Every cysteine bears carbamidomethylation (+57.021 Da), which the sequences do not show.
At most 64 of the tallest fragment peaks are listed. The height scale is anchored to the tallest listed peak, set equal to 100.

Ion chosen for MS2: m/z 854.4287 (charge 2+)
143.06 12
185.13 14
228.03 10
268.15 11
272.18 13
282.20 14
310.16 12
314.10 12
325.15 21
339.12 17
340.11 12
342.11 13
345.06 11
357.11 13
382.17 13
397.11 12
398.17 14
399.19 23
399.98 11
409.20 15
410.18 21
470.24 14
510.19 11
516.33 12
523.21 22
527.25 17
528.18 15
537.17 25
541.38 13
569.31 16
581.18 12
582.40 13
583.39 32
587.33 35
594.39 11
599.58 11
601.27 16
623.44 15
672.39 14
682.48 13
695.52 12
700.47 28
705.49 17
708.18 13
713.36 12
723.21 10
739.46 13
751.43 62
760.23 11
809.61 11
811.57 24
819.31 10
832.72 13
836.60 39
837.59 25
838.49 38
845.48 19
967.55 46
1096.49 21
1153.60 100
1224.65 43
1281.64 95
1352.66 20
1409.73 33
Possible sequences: {"GLGAGAGAGEESPATSLPR[Label:13C(6)15N(4)]": "secure, 99%"}
Mods: a heavy SILAC label on R19 | Elemental formula: C64[13C]6H116N18[15N]4O27 | Calculated mass: 1706.8463 Da | Error: -2.0 ppm | Explained intensity: 49% | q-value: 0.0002 | Protein match: Membrane-associated progesterone receptor component 2 (PGRMC2, O15173) | Residues: 79-97 | Neutral mass: 1706.843 Da | Residues the ladder does not order: G1-G3, P13-A14, T15-L17
Labelled peaks: 143.06 a2, 185.13 y1, 228.03 b3, 282.20 y2, 399.19 a6, 409.20 b6-H2O, 527.25 a8, 583.39 y5, 594.39 b9-H2O, 705.49 y15^2+, 713.36 a10, 751.43 y7, 838.49 y8, 845.48 prec-H2O^2+, 967.55 y9, 1096.49 y10, 1153.60 y11, 1224.65 y12, 1281.64 y13, 1352.66 y14, 1409.73 y15

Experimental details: This one is from Homo sapiens. Experimental condition: strain: HEK293 Flp-In T-REx; material: whole cell lysate; medium: SILAC DMEM high glucose with 10% dialyzed FBS; time: 72 h after siRNA transfection; silac mix: TRABD siRNA versus non-targeting siRNA. Protein cleavage by trypsin. Which instrument and fragmentation? Orbitrap Ascend and HCD. MS2 resolution: low (0.5 m/z tolerance).